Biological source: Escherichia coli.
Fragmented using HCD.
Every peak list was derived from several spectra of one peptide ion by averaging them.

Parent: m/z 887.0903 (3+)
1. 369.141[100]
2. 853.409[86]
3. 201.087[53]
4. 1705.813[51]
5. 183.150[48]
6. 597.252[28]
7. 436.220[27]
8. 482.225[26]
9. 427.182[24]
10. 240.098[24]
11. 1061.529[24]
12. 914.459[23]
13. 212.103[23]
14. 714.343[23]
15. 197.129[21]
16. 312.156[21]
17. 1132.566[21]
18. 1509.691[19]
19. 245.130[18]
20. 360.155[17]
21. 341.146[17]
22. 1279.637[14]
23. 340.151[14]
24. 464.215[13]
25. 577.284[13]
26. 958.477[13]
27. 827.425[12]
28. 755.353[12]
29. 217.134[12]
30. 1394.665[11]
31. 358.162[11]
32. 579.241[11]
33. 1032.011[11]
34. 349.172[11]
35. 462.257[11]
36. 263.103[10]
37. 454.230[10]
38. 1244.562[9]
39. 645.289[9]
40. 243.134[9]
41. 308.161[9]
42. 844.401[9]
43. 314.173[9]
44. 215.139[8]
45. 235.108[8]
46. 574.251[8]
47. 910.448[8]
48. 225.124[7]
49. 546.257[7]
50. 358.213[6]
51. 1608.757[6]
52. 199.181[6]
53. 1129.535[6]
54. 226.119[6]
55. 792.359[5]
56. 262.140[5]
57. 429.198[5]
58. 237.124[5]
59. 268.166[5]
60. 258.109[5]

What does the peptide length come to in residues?
Its length is 24 residues.

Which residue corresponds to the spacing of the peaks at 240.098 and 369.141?
A difference of 129.043 is observed; it matches glutamate (E), residue mass 129.043.

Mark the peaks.
262.14 y2 +DK, 349.17 y3 +S, 462.26 y4 +L, 577.28 y5 +D, 714.34 y6 +H, 827.43 y7 +L, 914.46 y8 +S, 1061.53 y9 +F, 1132.57 y10 +A, 1279.64 y11 +F, 1394.67 y12 +D, 1509.69 y13 +D, 755.35 y13++, 1608.76 y14 +V, 1705.81 y15 +P, 853.41 y15++, 958.48 y17++ +PI, 1032.01 y18++ +F, 240.10 b3 +Q[-17.0265]GA, 369.14 b4 +E, 482.23 b5 +L, 597.25 b6 +D, 844.40 y15-H2O++, 464.22 b5-H2O, 579.24 b6-H2O, 212.10 a3, 341.15 a4, 454.23 a5, 197.13 int(PV), 201.09 int(AE), 215.14 int(EL-CO), 217.13 int(FP-CO), 225.12 int(EL-H2O), 235.11 int(FS), 243.13 int(EL), 245.13 int(FP), 258.11 int(GAE), 263.10 int(DF), 312.16 int(PVD), 314.17 int(AEL), 340.15 int(ELD-H2O), 358.16 int(ELD), 358.21 int(FPI), 360.16 int(DFP), 427.18 int(PVDD), 429.20 int(AELD), 574.25 int(PVDDF), 645.29 int(PVDDFA)

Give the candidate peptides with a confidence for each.
Q[-17.0265]GAELDFPIPVDDFAFSLHDLSDK
Reliability: 99%
Next best: none

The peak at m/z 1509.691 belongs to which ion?
The signal at m/z 1509.691 corresponds to y13, namely the last 13 residues (DDFAFSLHDLSDK), charge 1+.